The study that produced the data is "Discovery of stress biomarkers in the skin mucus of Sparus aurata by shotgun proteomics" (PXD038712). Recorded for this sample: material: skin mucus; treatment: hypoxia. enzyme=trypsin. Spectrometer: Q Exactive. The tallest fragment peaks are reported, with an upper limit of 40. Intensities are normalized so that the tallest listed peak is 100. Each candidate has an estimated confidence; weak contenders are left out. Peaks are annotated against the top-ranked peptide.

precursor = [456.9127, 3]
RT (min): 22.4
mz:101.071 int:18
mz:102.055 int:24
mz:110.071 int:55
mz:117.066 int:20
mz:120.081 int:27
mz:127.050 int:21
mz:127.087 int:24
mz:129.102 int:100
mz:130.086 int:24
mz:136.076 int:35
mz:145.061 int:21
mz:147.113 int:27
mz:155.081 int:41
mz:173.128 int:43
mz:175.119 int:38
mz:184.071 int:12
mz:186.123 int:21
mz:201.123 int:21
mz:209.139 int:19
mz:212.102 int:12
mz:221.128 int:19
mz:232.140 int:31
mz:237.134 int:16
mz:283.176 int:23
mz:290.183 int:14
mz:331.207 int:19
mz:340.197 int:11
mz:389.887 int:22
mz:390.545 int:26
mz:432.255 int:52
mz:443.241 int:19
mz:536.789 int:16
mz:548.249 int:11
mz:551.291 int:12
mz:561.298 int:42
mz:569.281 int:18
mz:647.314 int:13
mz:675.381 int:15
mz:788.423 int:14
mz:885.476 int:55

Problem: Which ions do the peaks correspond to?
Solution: y1 +R 175.119 | y2 +G 232.140 | y3 +V 331.207 | y4 +T 432.255 | y5 +E 561.298 | y8 +GGI 788.423 | y9 +P 885.476 | y9(2+) 443.241 | y12(3+) +PGK 389.887 | b2 +GS 145.061 | b2-18 127.050 | b3-18 184.071 | a2 117.066 | internal GPG 212.102 | internal PGK 283.176 | internal GPGK 340.197 | immonium E 102.055

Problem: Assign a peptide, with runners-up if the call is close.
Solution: GSGPGKPGGIETVGR
Estimated probability: 99%